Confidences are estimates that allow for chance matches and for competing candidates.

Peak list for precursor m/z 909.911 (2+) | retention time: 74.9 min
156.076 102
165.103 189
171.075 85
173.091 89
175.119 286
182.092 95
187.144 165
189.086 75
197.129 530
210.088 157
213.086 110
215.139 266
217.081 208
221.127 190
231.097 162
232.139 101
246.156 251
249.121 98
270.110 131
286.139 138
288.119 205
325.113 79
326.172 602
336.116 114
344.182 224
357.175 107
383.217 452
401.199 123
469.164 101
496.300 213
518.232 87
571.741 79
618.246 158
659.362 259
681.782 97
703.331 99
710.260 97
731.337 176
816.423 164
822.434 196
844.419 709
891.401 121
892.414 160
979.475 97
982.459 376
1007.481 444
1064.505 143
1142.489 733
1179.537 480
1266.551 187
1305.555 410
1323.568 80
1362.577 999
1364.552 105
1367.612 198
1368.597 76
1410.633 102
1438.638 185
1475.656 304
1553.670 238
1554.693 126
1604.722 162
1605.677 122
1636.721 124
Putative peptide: ITELGYC(cam)C(cam)YYIHAR
Certainty: 0.90
Formula: C81H119N21O23S2; Intensity explained: 49%; Species: Bombyx mori; Measured neutral mass: 1817.807 Da; Stretches of unproven order: I1-T2
Fragment assignments:
156.076 102 none
165.103 189 none
171.075 85 none
173.091 89 none
175.119 286 y1
182.092 95 none
187.144 165 a2
189.086 75 none
197.129 530 b2-H2O
210.088 157 none
213.086 110 internal TE-H2O
215.139 266 b2
217.081 208 none
221.127 190 none
231.097 162 internal TE
232.139 101 none
246.156 251 y2
249.121 98 none
270.110 131 none
286.139 138 none
288.119 205 none
325.113 79 none
326.172 602 b3-H2O
336.116 114 none
344.182 224 b3
357.175 107 none
383.217 452 y3
401.199 123 none
469.164 101 none
496.300 213 y4
518.232 87 none
571.741 79 y8++
618.246 158 none
659.362 259 y5
681.782 97 y10++
703.331 99 none
710.260 97 none
731.337 176 none
816.423 164 none
822.434 196 y6
844.419 709 none
891.401 121 none
892.414 160 none
979.475 97 none
982.459 376 y7
1007.481 444 none
1064.505 143 none
1142.489 733 y8
1179.537 480 none
1266.551 187 none
1305.555 410 y9
1323.568 80 none
1362.577 999 y10
1364.552 105 none
1367.612 198 none
1368.597 76 none
1410.633 102 none
1438.638 185 none
1475.656 304 y11
1553.670 238 none
1554.693 126 none
1604.722 162 none
1605.677 122 none
1636.721 124 none

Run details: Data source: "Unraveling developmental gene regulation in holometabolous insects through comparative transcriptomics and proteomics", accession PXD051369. Sample origin: Bombyx mori. Sample details: material: whole animal; time: egg, freshly laid (white); stage: egg. Proteolysis: trypsin. Acquisition details: instrument Orbitrap Exploris 480, fragmentation HCD.